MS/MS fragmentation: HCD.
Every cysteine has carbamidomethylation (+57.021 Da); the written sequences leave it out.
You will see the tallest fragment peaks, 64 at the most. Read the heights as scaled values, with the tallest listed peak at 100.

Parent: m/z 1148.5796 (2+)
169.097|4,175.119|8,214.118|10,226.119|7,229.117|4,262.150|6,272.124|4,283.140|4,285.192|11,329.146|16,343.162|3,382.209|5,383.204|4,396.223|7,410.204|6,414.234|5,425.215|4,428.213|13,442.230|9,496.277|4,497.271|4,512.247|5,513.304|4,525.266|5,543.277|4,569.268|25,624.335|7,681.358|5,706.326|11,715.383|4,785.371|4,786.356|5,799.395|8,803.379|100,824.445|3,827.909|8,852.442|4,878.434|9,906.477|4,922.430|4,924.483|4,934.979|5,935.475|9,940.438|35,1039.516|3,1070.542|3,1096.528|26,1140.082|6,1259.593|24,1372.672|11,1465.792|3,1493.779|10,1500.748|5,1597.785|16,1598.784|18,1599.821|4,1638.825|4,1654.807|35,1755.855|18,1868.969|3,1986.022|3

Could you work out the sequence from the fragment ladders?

The 2+ precursor ion, m/z 1148.5796, has neutral mass 2295.145 Da.

For the y series, read from the C-terminus and start from water plus a proton (19.018):
y1 175.119: +156.101 = R
y2 262.150: +87.031 = S
y3 425.215: +163.065 = Y
y4 512.247: +87.032 = S
y5 569.268: +57.021 = G
y6 706.326: +137.058 = H
y7 803.379: +97.053 = P
y8 940.438: +137.059 = H
y9 1039.516: +99.078 = V
y10 1096.528: +57.012 = G
y11 1259.593: +163.065 = Y
y12 1372.672: +113.079 = L/I
y13 1500.748: +128.076 = Q
y14 1597.785: +97.037 = P
y15 1654.807: +57.022 = G
y16 1755.855: +101.048 = T
Beyond the last y ion, up to the whole peptide (MH+): 540.30 = an open gap

Series: b; read from: N-terminus; start: a proton (1.007):
b ion 214.118: +213.111 = a gap, perhaps G + R, or N + V
b ion 428.213: +214.095 = a gap, perhaps D + V
b ion 924.483: +496.270 = an open gap
b ion 1493.779: +569.296 = an open gap

Between the cleavages of b 428.213 and y 1755.855, by the precursor mass: 113.09 = L/I

Result: [gap 213.111][gap 214.095]LTGPQLYGVHPHGSYSR, incomplete where a mass is shown. Read L as L or I.

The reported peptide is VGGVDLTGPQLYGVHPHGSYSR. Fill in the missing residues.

213.111 Da is VGG, whose residues add up to 213.111.
214.095 Da is VD, whose residues add up to 214.095.
Peptide mass: 2295.140 Da (calculated).

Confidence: firm
Peaks accounted for: y1 175.119, b3 214.118, int(PQ) 226.119, int(DL) 229.117, y2 262.150, int(GVD) 272.124, int(GPQ) 283.140, int(GGVD) 329.146, int(GPQL) 396.223, b5-H2O 410.204, y3 425.215, b5 428.213, y4 512.247, y5 569.268, b7-H2O 624.335, b8-H2O 681.358, y6 706.326, y7-H2O 785.371, y7-NH3 786.356, y14^2+ 799.395, y7 803.379, y15^2+ 827.909, y16^2+ 878.434, b10-H2O 906.477, y8-H2O 922.430, b10 924.483, y17^2+ 934.979, y17^2+ isotope 935.475, y8 940.438, y9 1039.516, y20^2+ 1070.542, y10 1096.528, y11 1259.593, y12 1372.672, b15 1493.779, y13 1500.748, y14 1597.785, y14 isotope 1598.784, y15 1654.807, y16 1755.855